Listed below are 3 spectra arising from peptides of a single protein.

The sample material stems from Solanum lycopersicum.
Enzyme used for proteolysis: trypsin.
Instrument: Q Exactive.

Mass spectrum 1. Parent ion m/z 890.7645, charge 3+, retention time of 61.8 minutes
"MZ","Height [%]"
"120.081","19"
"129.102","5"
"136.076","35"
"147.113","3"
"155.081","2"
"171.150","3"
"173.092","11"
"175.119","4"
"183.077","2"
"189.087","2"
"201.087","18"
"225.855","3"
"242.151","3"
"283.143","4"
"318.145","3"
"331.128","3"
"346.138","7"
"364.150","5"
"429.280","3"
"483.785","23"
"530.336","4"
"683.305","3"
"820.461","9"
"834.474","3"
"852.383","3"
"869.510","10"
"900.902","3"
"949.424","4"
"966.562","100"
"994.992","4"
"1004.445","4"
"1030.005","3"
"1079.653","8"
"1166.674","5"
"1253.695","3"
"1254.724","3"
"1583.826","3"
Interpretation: EAYFTASESTGGDTSSIPPEITGPKK [near certain, 99%]
Peaks accounted for: 966.562 [y9], 136.076 [imm. Y], 483.785 [y9++], 120.081 [imm. F], 201.087 [b2], 173.092 [a2], 869.510 [y8], 1079.653 [y10], 346.138 [b3-H2O], 364.150 [b3], 1166.674 [y11], 129.102 [y1-H2O], 530.336 [y5], 429.280 [y4], 147.113 [y1], 1030.005 [y21++], 1253.695 [y12], 331.128 [TGGD internal], 683.305 [b6], 1583.826 [y16], 183.077 [b2-H2O], 155.081 [GP internal], 189.087 [ST internal]

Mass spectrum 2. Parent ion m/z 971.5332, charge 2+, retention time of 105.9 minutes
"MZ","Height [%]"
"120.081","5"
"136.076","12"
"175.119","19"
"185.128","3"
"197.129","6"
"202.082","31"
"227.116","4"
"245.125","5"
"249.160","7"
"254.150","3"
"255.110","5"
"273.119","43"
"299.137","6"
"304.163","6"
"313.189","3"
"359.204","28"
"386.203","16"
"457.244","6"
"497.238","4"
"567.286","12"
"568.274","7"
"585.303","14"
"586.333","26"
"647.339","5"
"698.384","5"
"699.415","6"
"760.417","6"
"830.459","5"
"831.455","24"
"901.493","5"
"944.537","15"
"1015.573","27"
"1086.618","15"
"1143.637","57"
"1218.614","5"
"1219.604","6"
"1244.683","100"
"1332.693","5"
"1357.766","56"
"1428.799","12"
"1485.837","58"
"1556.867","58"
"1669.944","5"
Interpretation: NSALAGAITGAALALTLEER [near certain, 99%]
Peaks accounted for: 1244.683 [y12], 1485.837 [y15], 1556.867 [y16], 1143.637 [y11], 1357.766 [y13], 273.119 [b3], 202.082 [b2], 1015.573 [y9], 831.455 [y7], 175.119 [y1], 386.203 [b4], 944.537 [y8], 1086.618 [y10], 585.303 [b7], 1428.799 [y14], 567.286 [b7-H2O], 568.274 [b7-NH3], 457.244 [b5], 304.163 [y2], 760.417 [y6], 255.110 [b3-H2O], 1669.944 [y17], 698.384 [b8], 647.339 [y5], 245.125 [a3], 497.238 [b6-NH3], 313.189 [ALAG internal], 185.128 [AL internal]
Likely interfering peptide: YIPSNTFSYYDQVLDTTAMLGAVPSR (3+), giving 359.204 [y3], 586.333 [y6], 699.415 [y7], 830.459 [y8], 901.493 [y9], 1218.614 [y12]

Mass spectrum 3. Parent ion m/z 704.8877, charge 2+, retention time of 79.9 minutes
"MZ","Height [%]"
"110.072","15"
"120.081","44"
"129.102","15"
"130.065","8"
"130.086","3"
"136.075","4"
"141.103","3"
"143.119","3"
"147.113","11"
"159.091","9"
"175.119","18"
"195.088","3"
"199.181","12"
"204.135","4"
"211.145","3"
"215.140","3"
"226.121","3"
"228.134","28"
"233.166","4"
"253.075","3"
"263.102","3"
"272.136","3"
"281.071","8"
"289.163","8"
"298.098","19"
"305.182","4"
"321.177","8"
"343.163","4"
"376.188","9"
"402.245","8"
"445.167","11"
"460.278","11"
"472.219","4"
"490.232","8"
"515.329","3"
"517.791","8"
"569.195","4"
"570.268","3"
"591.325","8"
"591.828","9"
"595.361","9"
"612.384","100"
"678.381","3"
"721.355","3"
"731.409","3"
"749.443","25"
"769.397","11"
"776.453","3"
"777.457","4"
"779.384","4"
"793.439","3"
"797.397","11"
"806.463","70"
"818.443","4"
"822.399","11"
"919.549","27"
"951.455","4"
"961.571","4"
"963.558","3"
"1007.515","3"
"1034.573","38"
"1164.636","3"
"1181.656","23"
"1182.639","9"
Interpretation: GGLFDLGHPLLNR [near certain, 99%]
Peaks accounted for: 612.384 [y5], 806.463 [y7], 120.081 [imm. F], 1034.573 [y9], 228.134 [b3], 919.549 [y8], 749.443 [y6], 1181.656 [y10], 175.119 [y1], 110.072 [imm. H], 460.278 [y8++], 797.397 [b8], 769.397 [a8], 376.188 [LFD internal], 595.361 [y5-NH3], 591.828 [y10++ isotope], 289.163 [y2], 517.791 [y9++], 591.325 [y10++], 402.245 [y3], 490.232 [b5], 779.384 [b8-H2O], 472.219 [b5-H2O], 272.136 [y2-NH3], 195.088 [GH internal], 263.102 [FD internal], 515.329 [y4], 211.145 [PL internal]

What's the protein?
Uncharacterized protein (LOC101260856, A0A3Q7EF07).

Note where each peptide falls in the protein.
GGLFDLGHPLLNR (17-29), EAYFTASESTGGDTSSIPPEITGPKK (49-74), NSALAGAITGAALALTLEER (128-147).

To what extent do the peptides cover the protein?
The peptides include 59 of the 173 residues of the protein (34%).